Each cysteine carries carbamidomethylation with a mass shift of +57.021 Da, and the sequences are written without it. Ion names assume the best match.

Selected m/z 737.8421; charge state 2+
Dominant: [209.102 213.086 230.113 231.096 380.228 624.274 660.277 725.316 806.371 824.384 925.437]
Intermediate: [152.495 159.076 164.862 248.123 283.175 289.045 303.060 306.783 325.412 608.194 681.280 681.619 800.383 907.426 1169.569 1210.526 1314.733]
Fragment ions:
230.113: y2-H2O
209.102: b2
806.371: b8-H2O
925.437: b9
824.384: b8
725.316: b7
231.096: y2-NH3
624.274: b6
159.076: internal-TG
248.123: y2
1210.526: b13-NH3
907.426: b9-H2O
Ranking:
- AHQTGETVTGSGTQT, probability 90%
PTMs: none
Monoisotopic mass: 1473.6696 Da
Precursor error: +0.1 ppm
Bond coverage: 6 of 14
Cleavage: one end was not made by the enzyme
Residues the ladder does not order: A1-H2, Q3-E6, G10-T13, Q14-T15

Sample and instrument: The material is from Homo sapiens. Sample details: material: kidney glomeruli (laser-microdissected, FFPE biopsy); clinical group: membranous nephropathy. Proteins were digested with trypsin. Data were collected on Q Exactive.